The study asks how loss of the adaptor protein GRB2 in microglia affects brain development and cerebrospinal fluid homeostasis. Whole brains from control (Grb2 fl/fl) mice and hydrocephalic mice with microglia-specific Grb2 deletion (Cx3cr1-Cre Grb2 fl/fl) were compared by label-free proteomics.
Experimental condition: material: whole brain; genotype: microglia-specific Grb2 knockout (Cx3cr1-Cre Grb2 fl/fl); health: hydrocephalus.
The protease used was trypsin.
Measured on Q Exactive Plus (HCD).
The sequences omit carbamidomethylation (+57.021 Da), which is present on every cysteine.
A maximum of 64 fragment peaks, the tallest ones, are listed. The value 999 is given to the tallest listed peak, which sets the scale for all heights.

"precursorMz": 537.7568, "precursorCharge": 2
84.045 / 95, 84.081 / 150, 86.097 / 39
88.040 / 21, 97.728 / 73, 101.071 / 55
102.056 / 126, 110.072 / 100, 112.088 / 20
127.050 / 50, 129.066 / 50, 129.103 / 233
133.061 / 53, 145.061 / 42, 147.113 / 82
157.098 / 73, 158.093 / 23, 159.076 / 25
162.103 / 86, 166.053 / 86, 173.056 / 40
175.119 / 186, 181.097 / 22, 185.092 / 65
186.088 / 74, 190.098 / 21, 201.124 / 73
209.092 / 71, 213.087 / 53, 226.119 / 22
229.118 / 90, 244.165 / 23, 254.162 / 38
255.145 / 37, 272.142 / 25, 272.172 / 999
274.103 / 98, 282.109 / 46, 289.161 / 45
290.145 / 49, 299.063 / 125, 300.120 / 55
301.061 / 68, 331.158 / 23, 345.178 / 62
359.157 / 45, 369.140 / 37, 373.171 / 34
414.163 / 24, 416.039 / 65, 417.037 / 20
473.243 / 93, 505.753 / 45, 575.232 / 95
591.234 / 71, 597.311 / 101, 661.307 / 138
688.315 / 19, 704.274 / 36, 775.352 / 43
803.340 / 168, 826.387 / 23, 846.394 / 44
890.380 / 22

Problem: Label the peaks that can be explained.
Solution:
E-H2O immonium 84.045
K-NH3 immonium 84.081
D immonium 88.040
E immonium 102.056
R-NH3 immonium 112.088
y1-NH3 158.093
y1 175.119
a2 201.124
b2 229.118
y2-H2O 254.162
y2-NH3 255.145
y2 272.172
int TDK 345.178
int DKD 359.157
b6 688.315
a7 775.352
b7 803.340
y7 846.394

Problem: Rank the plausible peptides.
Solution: VETDKDDPR
Certainty: 99%
Alternatives: nothing close

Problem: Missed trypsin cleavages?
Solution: 1, after K5.

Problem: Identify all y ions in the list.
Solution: y1, y2 and y7.

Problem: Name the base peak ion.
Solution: The signal at m/z 272.172 is annotated y2: the last 2 residues (PR), charge 1+.